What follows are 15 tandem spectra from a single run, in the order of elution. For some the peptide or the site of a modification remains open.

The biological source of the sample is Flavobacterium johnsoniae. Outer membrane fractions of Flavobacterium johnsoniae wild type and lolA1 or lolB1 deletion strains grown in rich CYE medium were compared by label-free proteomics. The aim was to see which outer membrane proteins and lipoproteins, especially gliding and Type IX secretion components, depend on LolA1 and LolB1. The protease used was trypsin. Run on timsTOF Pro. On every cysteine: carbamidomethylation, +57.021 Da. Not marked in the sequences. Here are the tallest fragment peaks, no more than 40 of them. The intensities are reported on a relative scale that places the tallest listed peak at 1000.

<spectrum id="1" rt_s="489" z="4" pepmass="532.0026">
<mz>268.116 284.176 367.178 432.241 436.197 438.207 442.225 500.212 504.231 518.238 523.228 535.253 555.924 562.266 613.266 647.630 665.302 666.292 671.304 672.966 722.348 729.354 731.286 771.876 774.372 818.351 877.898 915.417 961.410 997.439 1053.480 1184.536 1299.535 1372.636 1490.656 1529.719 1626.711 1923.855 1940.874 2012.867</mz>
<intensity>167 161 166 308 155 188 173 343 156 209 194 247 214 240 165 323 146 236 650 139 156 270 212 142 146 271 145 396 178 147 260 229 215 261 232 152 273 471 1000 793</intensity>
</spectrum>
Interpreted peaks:
ion	m/z
y2 +HK	284.176
y7	729.354
y9 +GE	915.417
y11²⁺ +AH	562.266
y20	1940.874
y20³⁺	647.630
y21³⁺ +A	671.304
b5	442.225
b19²⁺	877.898
y10-NH3²⁺	518.238
y20-NH3	1923.855
y21-H2O²⁺	997.439
Call: LAADAHGAHGTAHGESAEASHK (confidence 90%)

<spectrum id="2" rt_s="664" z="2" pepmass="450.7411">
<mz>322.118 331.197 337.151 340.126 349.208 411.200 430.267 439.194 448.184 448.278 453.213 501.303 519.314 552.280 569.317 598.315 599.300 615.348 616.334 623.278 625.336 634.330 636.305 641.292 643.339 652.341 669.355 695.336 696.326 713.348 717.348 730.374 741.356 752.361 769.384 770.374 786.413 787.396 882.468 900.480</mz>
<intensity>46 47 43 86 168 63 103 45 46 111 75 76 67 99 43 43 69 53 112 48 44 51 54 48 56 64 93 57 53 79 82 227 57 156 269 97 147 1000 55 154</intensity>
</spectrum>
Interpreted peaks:
ion	m/z
y3 +TTK	349.208
y4 +V	448.278
y5 +A	519.314
y6 +N(-17.03)	616.334
y7 +N	730.374
y8 +G	787.396
b5	453.213
b6 +V	552.280
y3-H2O	331.197
y4-H2O	430.267
y5-H2O	501.303
y6-H2O	598.315
y6-NH3	599.300
y7-NH3	713.348
y8-H2O	769.384
y8-NH3	770.374
b7-NH3	636.305
parent	900.480
int GNN(-17.03)A	340.126
Call: LGNN(-17.03)AVTTK (confidence 65%) / LGN(-17.03)NAVTTK (confidence 10%)
Localization is not certain.

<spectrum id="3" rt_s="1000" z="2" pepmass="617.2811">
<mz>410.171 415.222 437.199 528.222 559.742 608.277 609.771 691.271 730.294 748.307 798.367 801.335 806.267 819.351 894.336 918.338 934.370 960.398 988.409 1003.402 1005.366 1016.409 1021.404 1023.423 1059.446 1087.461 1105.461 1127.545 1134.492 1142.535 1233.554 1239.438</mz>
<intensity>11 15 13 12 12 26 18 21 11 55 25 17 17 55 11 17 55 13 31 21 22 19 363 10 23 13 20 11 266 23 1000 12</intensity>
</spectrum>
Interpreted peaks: none made
Call: unknown

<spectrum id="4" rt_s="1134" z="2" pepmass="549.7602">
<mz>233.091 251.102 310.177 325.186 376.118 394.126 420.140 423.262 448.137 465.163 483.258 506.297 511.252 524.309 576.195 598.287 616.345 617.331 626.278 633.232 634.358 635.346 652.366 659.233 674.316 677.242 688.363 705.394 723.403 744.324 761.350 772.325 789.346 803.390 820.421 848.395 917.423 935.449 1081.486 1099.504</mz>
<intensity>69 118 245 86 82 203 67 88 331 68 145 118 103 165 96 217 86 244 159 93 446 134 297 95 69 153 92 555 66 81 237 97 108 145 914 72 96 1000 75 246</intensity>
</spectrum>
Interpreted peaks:
ion	m/z
y2 +YK	310.177
y3 +I	423.262
y4 +T(-18.01)	506.297
y5 +Q	634.358
y6 +A	705.394
y7 +D	820.421
y8 +D	935.449
b3 +YDD	394.126
b4 +A	465.163
b7 +QT(-18.01)I	789.346
y5-H2O	616.345
y5-NH3	617.331
y6-NH3	688.363
y7-NH3	803.390
b3-H2O	376.118
b5-NH3	576.195
b6-NH3	659.233
a2	251.102
a7	761.350
int QT(-18.01)I	325.186
Call: YDDAQT(-18.01)IYK (confidence 85%)

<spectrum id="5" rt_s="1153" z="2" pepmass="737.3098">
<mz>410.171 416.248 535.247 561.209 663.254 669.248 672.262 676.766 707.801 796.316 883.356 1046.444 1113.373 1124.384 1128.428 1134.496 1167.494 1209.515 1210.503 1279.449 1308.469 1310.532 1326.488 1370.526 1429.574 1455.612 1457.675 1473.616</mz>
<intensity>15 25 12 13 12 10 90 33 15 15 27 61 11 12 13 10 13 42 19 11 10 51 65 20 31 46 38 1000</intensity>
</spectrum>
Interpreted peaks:
ion	m/z
y4	416.248
y9	1046.444
y10 +Y	1209.515
y11 +T	1310.532
b3-H2O	410.171
parent	1473.616
Call: YTYYDDNTPATK plus a sodium ion in place of a proton (+21.982 Da), site not determined (confidence 40%)

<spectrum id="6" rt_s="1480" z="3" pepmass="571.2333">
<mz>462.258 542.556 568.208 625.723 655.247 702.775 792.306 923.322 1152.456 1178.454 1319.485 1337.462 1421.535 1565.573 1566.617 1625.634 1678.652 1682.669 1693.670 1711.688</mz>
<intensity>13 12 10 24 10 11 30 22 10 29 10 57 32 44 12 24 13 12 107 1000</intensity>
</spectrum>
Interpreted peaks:
ion	m/z
y4	462.258
b13	1337.462
b15 +ID	1565.573
b13-H2O	1319.485
parent	1711.688
Call: SGSWAPQGNPDDSIDK plus a calcium ion in place of two protons (+37.947 Da), site not determined (confidence 40%)

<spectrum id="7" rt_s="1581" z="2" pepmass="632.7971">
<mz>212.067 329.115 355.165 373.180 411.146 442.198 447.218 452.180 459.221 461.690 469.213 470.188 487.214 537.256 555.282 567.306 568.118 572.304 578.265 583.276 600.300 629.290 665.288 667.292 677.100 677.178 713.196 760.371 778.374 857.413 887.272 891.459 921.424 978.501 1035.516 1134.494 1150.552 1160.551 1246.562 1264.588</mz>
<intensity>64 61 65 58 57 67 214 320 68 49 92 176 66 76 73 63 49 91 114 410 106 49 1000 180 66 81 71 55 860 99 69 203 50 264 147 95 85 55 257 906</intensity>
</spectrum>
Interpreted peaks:
ion	m/z
y4	447.218
y5 +M	578.265
y6 +S	665.288
y7 +I	778.374
y8 +L	891.459
y9 +S	978.501
y10 +G	1035.516
y11 +N(+0.98)	1150.552
b5	487.214
b6 +I	600.300
y7-H2O	760.371
b2-H2O	212.067
b5-H2O	469.213
b5-NH3	470.188
b6-NH3	583.276
a5	459.221
a6	572.304
parent	1264.588
Call: NN(+0.98)GSLISMENGK (confidence 95%)

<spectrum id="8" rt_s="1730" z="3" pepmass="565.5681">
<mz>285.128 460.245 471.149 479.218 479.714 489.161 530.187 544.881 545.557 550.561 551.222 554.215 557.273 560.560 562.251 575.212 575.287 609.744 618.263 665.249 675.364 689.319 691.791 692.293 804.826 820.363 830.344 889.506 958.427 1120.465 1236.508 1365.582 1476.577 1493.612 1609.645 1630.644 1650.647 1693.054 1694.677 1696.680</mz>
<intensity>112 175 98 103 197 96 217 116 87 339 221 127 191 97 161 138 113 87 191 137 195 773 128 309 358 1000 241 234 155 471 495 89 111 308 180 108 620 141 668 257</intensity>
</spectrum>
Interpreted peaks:
ion	m/z
y4	460.245
y5 +D	575.287
y6 +N	689.319
y7 +M	820.363
y8²⁺ +H	479.218
y9 +Y	1120.465
y10²⁺ +D	618.263
y11²⁺ +F	691.791
b5	575.212
y5-H2O	557.273
y10-NH3²⁺	609.744
y12-H2O	1493.612
Call: NS(-18.01)EFDYHMNDDLGR (confidence 50%) / NSE(-18.01)FDYHMNDDLGR (confidence 40%)
Localization is not certain.

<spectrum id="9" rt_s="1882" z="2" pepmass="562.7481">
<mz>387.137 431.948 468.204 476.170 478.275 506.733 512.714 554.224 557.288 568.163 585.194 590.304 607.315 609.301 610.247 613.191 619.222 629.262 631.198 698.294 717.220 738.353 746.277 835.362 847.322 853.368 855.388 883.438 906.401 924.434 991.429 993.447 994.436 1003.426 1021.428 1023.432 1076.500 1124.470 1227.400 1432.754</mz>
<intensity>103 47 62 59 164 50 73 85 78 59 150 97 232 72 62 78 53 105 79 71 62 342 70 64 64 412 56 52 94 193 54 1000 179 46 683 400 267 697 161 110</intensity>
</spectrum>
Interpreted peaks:
ion	m/z
y4	478.275
y5 +E	607.315
y6 +M	738.353
y7 +D	853.368
y8 +A	924.434
y9 +S(-18.01)	993.447
b4	387.137
b8	847.322
y7-H2O	835.362
y8-H2O	906.401
parent-NH3²⁺	554.224
Call: MS(-18.01)ADMESIMK (confidence 60%) / MSAD(-18.01)MESIMK (confidence 30%)
Localization is not certain.

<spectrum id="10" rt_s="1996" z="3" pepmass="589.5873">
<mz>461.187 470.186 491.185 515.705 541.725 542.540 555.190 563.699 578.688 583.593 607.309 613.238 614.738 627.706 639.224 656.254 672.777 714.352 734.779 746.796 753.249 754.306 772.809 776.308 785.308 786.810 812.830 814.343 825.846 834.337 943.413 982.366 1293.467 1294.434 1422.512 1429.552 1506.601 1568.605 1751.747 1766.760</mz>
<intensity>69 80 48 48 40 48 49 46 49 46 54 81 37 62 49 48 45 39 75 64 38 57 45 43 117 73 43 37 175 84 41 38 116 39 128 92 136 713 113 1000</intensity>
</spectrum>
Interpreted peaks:
ion	m/z
y6	714.352
y8²⁺ +D(+37.95)N	491.185
y11²⁺ +NTD	656.254
y14 +TGV	1568.605
y15²⁺ +V	834.337
y11-H2O	1293.467
y11-NH3	1294.434
y14-NH3²⁺	776.308
y15-NH3²⁺	825.846
parent-H2O³⁺	583.593
parent	1766.760
Call: VVTGVNTDDNGDFTFK with a calcium ion in place of two protons (+37.947 Da) (unlocalised) (confidence 40%)

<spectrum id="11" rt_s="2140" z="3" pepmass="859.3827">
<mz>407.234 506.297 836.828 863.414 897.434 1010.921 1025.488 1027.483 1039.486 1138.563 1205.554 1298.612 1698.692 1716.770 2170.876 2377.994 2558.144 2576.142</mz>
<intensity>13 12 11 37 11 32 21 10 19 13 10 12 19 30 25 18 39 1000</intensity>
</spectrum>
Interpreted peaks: none made
Call: no reliable match

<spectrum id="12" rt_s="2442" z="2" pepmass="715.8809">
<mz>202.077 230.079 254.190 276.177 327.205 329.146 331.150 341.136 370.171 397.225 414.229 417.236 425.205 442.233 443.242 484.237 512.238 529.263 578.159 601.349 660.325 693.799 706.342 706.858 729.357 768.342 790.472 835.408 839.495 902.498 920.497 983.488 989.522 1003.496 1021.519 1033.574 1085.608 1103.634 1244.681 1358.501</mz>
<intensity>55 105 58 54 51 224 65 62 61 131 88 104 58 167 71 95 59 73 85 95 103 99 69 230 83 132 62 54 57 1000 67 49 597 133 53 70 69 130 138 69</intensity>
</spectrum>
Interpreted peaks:
ion	m/z
y8	902.498
y9 +S	989.522
y11²⁺ +VL	601.349
b2 +NN(+0.98)	230.079
b3 +V	329.146
b4 +L	442.233
b5 +S	529.263
y8-NH3²⁺	443.242
b4-NH3	425.205
b5-NH3	512.238
Call: NN(+0.98)VLSPSTLSLER (confidence 60%)

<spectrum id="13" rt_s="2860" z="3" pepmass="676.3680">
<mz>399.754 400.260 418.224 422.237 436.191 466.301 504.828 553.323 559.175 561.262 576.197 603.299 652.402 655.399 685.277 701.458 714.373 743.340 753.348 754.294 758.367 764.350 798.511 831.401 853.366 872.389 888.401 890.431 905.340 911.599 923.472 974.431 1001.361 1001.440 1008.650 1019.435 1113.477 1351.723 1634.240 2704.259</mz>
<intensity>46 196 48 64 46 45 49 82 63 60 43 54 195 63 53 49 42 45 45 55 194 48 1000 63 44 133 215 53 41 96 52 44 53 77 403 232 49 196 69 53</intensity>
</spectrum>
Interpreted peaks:
ion	m/z
y7	701.458
y8 +P	798.511
y8²⁺	399.754
y9 +L	911.599
y10 +P	1008.650
y10²⁺	504.828
b10	888.401
b11 +M	1019.435
b11-H2O	1001.440
Call: VSGTVSDNAGMPLPGVSVLVK (confidence 90%)

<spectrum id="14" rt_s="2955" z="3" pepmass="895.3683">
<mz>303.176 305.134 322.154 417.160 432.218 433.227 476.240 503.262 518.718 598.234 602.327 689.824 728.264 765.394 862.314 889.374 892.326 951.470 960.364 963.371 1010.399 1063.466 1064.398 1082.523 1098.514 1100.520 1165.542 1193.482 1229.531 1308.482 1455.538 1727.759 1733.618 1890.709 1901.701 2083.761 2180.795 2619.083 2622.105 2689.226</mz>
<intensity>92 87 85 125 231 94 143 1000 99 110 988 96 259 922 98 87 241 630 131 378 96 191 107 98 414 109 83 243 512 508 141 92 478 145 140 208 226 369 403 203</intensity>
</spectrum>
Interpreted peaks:
ion	m/z
y2 +QR	303.176
y3 +E	432.218
y4 +A	503.262
y5 +V	602.327
y6 +Y	765.394
y7 +W	951.470
y7²⁺	476.240
y8 +M(+15.99)	1098.514
y9 +M	1229.531
b7	892.326
b8 +A	963.371
b9 +T	1064.398
b11 +ED	1308.482
b12 +F	1455.538
b12²⁺	728.264
b14 +MM(+15.99)	1733.618
b15²⁺ +W	960.364
y9-CH4SO	1165.542
b15-H2O	1901.701
parent-H2O³⁺	889.374
int ATED	417.160
Call: CRAEN(-17.03)DYATEDFMM(+15.99)WYVAEQR (confidence 60%) / CRAEN(-17.03)DYATEDFM(+15.99)MWYVAEQR (confidence 5%)
Localization is not certain.

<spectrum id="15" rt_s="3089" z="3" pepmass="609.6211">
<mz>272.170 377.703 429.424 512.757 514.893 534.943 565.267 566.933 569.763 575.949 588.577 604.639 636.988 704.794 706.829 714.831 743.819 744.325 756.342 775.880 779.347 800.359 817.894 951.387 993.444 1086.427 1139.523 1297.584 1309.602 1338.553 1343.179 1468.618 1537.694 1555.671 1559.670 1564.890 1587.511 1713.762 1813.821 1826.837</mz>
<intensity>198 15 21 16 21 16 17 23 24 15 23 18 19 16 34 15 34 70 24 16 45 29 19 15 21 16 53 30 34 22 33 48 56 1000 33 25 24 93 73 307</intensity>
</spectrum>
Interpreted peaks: none made
Call: none found